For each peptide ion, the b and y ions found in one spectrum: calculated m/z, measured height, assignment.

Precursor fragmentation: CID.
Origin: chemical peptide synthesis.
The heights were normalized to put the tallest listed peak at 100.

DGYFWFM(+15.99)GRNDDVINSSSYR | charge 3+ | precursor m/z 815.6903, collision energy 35
300.143; 1 "y(5)++"
336.119; 21 "b(3)"
338.182; 3 "y(2)"
357.164; 1 "y(6)++"
413.706; 5 "y(7)++"
425.214; 11 "y(3)"
463.241; 4 "y(8)++"
483.187; 11 "b(4)"
512.246; 16 "y(4)"
520.754; 3 "y(9)++"
578.267; 2 "y(10)++"
588.750; 4 "b(9)++"
599.278; 28 "y(5)"
635.289; 5 "y(11)++"
645.772; 6 "b(10)++"
669.267; 22 "b(5)"
703.285; 16 "b(11)++"
713.321; 92 "y(6)"
713.339; 92 "y(12)++"
741.850; 42 "y(13)++"
760.799; 46 "b(12)++"
810.333; 1 "b(13)++"
826.405; 67 "y(7)"
866.875; 42 "b(14)++"
888.902; 100 "y(15)++"
923.896; 12 "b(15)++"
925.474; 22 "y(8)"
963.371; 11 "b(7)"
967.412; 17 "b(16)++"
1010.928; 5 "b(17)++"
1020.392; 5 "b(8)"
1040.501; 15 "y(9)"
1054.444; 3 "b(18)++"
1155.528; 3 "y(10)"
1176.493; 4 "b(9)"
1269.571; 5 "y(11)"
1290.536; 3 "b(10)"
1405.563; 2 "b(11)"
1520.590; 1 "b(12)"
1619.658; 3 "b(13)"
1732.742; 1 "b(14)"

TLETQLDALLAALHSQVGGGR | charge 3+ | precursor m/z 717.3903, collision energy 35
215.139; 3 "b(2)"
223.130; 1 "y(5)++"
287.159; 1 "y(6)++"
289.162; 1 "y(3)"
344.182; 1 "b(3)"
346.183; 1 "y(4)"
399.204; 1 "y(8)++"
445.229; 1 "b(4)"
445.252; 1 "y(5)"
491.265; 5 "y(10)++"
526.783; 7 "y(11)++"
573.288; 2 "b(5)"
573.310; 2 "y(6)"
583.325; 10 "y(12)++"
639.867; 6 "y(13)++"
660.342; 13 "y(7)"
675.386; 10 "y(14)++"
686.372; 11 "b(6)"
732.900; 16 "y(15)++"
797.401; 2 "y(8)"
801.399; 3 "b(7)"
853.460; 5 "b(16)++"
853.471; 5 "y(17)++"
872.436; 2 "b(8)"
902.994; 3 "b(17)++"
903.995; 37 "y(18)++"
910.485; 3 "y(9)"
931.505; 1 "b(18)++"
960.015; 12 "b(19)++"
968.516; 100 "y(19)++"
981.522; 1 "y(10)"
985.520; 1 "b(9)"
988.526; 2 "b(20)++"
1098.604; 1 "b(10)"
1169.641; 2 "b(11)"
1240.678; 2 "b(12)"
1278.728; 1 "y(13)"

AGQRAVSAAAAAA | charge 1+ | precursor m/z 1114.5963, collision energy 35
413.226; 9 "b(4)"
445.241; 1 "y(6)"
484.263; 2 "b(5)"
532.273; 1 "y(7)"
583.331; 4 "b(6)"
631.341; 1 "y(8)"
670.363; 4 "b(7)"
702.378; 1 "y(9)"
741.400; 12 "b(8)"
812.437; 10 "b(9)"
858.479; 8 "y(10)"
883.474; 16 "b(10)"
954.512; 19 "b(11)"
986.538; 8 "y(11)"
1025.549; 50 "b(12)"
1043.559; 100 "y(12)"

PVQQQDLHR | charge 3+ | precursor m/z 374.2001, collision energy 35
156.593; 10 "y(2)++"
175.119; 25 "y(1)"
197.128; 30 "b(2)"
213.135; 70 "y(3)++"
270.648; 6 "y(4)++"
312.178; 58 "y(2)"
325.187; 26 "b(3)"
334.677; 14 "y(5)++"
398.707; 10 "y(6)++"
425.262; 44 "y(3)"
453.246; 100 "b(4)"
462.736; 60 "y(7)++"
473.741; 13 "b(8)++"
512.270; 81 "y(8)++"
540.289; 45 "y(4)"
581.304; 5 "b(5)"
668.347; 9 "y(5)"
696.331; 32 "b(6)"
796.406; 3 "y(6)"
809.415; 2 "b(7)"

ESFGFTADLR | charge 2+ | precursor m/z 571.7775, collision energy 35
175.119; 10 "y(1)"
217.082; 4 "b(2)"
288.161; 100 "y(5)++"
288.203; 100 "y(2)"
361.695; 2 "y(6)++"
364.150; 4 "b(3)"
390.206; 1 "y(7)++"
403.230; 85 "y(3)"
421.172; 5 "b(4)"
463.740; 51 "y(8)++"
474.267; 61 "y(4)"
507.256; 3 "y(9)++"
575.315; 6 "y(5)"
669.288; 4 "b(6)"
722.383; 41 "y(6)"
740.325; 3 "b(7)"
779.405; 45 "y(7)"
855.352; 17 "b(8)"
926.473; 17 "y(8)"
968.436; 3 "b(9)"
1013.505; 1 "y(9)"